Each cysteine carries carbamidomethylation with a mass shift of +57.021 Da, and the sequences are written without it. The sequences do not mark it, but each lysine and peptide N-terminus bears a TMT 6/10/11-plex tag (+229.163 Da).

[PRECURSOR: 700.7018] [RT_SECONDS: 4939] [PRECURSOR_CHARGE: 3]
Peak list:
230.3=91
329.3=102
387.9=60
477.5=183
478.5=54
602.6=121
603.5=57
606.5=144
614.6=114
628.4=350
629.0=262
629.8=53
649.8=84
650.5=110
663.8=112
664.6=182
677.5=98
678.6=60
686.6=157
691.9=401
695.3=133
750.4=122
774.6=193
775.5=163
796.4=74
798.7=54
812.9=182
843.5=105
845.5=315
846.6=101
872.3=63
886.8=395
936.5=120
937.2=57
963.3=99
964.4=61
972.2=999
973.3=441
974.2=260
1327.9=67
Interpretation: unidentified

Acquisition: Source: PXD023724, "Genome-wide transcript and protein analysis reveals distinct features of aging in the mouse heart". The biological material was derived from Mus musculus. The sample: strain: Diversity Outbred; material: heart; mixed in run: 10 mice of ages 6, 12 and 18 months, both sexes. The enzyme used for digestion was trypsin. Fragmentation: CID; instrument: Orbitrap Fusion. Fragments were measured at unit resolution, so match them within 0.5 m/z.